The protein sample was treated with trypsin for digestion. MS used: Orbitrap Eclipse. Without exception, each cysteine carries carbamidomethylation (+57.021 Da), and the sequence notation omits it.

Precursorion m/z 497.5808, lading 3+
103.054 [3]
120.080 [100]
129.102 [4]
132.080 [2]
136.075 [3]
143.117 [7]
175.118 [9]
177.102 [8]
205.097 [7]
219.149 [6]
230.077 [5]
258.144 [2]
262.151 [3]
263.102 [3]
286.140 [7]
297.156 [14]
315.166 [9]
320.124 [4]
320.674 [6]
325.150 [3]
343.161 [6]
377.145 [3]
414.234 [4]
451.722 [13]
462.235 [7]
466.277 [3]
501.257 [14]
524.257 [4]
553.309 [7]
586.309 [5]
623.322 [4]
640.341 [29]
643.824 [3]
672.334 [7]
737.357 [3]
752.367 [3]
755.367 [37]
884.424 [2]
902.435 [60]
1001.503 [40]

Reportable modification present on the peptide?
No, none to report.

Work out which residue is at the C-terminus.
R, that is, arginine.

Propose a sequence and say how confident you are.
#1 FGDGIVFDSSYKR (prob. 0.99)

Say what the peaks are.
imm F 120.080
imm Y 136.075
y1 175.118
a2 177.102
b2 205.097
internal GDG 230.077
internal FD 263.102
internal DGI 286.140
b3 320.124
y5++ 320.674
internal GDGI 343.161
b4 377.145
y7++ 451.722
y3 466.277
y8++ 501.257
y4 553.309
y10++ 586.309
y5 640.341
y11++ 643.824
y12++ 672.334
y6-H2O 737.357
y6 755.367
y7-H2O 884.424
y7 902.435
y8 1001.503